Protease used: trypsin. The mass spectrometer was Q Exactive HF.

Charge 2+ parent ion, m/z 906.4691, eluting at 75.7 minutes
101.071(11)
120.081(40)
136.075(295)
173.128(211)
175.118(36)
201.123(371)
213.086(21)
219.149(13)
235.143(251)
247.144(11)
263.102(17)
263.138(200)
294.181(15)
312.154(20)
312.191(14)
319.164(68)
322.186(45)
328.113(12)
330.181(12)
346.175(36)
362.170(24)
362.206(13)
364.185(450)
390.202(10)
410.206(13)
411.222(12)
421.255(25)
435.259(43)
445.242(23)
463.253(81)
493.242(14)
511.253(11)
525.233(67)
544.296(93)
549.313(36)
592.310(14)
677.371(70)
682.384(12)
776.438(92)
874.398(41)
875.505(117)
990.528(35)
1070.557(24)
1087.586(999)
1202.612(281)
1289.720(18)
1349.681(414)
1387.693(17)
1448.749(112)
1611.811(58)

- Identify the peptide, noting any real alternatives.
  1. TVYVFDPDVVQQVFR	99%

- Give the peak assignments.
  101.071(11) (Q immonium)
120.081(40) (F immonium)
136.075(295) (Y immonium)
173.128(211) (a2)
175.118(36) (y1)
201.123(371) (b2)
213.086(21) (internal DP)
219.149(13) (internal VF-CO)
235.143(251) (internal VY-CO)
247.144(11) (internal VF)
263.102(17) (internal FD)
263.138(200) (internal VY)
294.181(15) (unassigned)
312.154(20) (internal PDV)
312.191(14) (unassigned)
319.164(68) (unassigned)
322.186(45) (y2)
328.113(12) (internal DPD)
330.181(12) (unassigned)
346.175(36) (b3-H2O)
362.170(24) (internal VFD)
362.206(13) (internal VYV)
364.185(450) (b3)
390.202(10) (unassigned)
410.206(13) (internal YVF)
411.222(12) (internal PDVV)
421.255(25) (y3)
435.259(43) (a4)
445.242(23) (b4-H2O)
463.253(81) (b4)
493.242(14) (unassigned)
511.253(11) (unassigned)
525.233(67) (internal YVFD)
544.296(93) (y9^2+)
549.313(36) (y4)
592.310(14) (b5-H2O)
677.371(70) (y5)
682.384(12) (unassigned)
776.438(92) (y6)
874.398(41) (unassigned)
875.505(117) (y7)
990.528(35) (y8)
1070.557(24) (y9-NH3)
1087.586(999) (y9)
1202.612(281) (y10)
1289.720(18) (unassigned)
1349.681(414) (y11)
1387.693(17) (unassigned)
1448.749(112) (y12)
1611.811(58) (y13)

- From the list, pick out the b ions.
  b2, b3 and b4.

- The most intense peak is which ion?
  m/z 1087.586: y9, the last 9 residues (PDVVQQVFR), charge 1+.

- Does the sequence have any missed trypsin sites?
  None.

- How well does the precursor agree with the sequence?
  Computed m/z 906.4700, giving -1.0 ppm error.